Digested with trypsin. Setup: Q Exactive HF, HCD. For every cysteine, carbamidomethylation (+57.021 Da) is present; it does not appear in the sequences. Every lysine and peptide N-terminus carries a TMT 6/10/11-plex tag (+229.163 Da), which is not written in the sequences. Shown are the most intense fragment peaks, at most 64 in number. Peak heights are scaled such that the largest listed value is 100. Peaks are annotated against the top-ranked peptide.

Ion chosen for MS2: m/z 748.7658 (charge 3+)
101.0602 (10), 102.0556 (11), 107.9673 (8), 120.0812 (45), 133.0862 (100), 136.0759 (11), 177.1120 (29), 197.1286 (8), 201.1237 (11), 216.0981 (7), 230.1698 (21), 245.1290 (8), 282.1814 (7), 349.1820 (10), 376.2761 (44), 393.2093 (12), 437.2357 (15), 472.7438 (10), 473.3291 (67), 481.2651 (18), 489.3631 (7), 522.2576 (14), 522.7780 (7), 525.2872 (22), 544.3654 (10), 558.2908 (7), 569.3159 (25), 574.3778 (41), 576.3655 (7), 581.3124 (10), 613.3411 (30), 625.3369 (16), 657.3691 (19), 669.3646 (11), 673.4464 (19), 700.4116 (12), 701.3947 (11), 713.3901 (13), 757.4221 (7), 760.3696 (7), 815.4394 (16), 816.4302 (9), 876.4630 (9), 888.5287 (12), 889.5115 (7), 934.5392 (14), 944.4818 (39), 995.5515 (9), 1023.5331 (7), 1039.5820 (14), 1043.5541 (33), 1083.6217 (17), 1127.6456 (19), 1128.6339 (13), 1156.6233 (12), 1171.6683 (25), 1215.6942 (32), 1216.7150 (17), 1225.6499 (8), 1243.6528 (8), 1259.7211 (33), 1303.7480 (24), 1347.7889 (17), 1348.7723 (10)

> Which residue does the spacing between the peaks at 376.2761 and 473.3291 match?
The spacing of 97.0530 matches proline (P), whose residue mass is 97.0528.

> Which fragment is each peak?
376.2761 = y1, 473.3291 = y2, 574.3778 = y3, 673.4464 = y4, 888.5287 = y6, 700.4116 = b4, 815.4394 = b5, 944.4818 = b6, 1043.5541 = b7, 1156.6233 = b8, 1243.6528 = b9, 569.3159 = b3-H2O, 1225.6499 = b9-H2O, 1128.6339 = a8, 102.0556 = imm E, 230.1698 = tag ion

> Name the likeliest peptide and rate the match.
N[+0.9840]EILDEVISLSQVTPK
Confidence: 95%
Not ruled out: n/a